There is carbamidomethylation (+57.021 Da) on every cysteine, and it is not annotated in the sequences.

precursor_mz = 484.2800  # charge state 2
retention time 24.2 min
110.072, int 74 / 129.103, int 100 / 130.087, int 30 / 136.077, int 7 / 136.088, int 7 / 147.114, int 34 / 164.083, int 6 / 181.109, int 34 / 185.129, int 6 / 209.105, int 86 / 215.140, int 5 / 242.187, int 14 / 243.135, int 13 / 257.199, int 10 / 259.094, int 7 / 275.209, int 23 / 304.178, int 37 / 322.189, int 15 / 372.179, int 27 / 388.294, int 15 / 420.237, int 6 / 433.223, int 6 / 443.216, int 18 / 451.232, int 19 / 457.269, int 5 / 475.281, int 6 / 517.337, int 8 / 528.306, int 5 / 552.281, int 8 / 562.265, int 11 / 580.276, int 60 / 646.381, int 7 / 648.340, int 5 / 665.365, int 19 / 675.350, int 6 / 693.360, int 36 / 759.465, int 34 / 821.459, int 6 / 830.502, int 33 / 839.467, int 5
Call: HALEEIKK
Conf.: very likely
Alternatives: none in contention
Theoretical neutral mass: 966.5498 Da; Backbone bonds with an ion: 7 of 7; Order not fixed by the main ion series: none
Ion assignments:
- 129.103: y1-H2O
- 209.105: b2
- 110.072: immonium H
- 580.276: b5
- 304.178: b3-H2O
- 693.360: b6
- 759.465: y6
- 181.109: a2
- 147.114: y1
- 830.502: y7
- 130.087: y1-NH3
- 372.179: LEE internal
- 275.209: y2
- 451.232: b4
- 665.365: a6
- 443.216: ALEE internal
- 322.189: b3
- 388.294: y3
- 242.187: IK internal
- 243.135: LE internal
- 562.265: b5-H2O
- 257.199: y2-H2O
- 552.281: a5
- 517.337: y4
- 646.381: y5
- 259.094: EE internal
- 675.350: b6-H2O
- 433.223: b4-H2O
- 185.129: AL internal
- 475.281: p-H2O++
- 821.459: b7
- 215.140: LE-CO internal

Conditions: organism=Homo sapiens. The spectra were recorded with HCD fragmentation.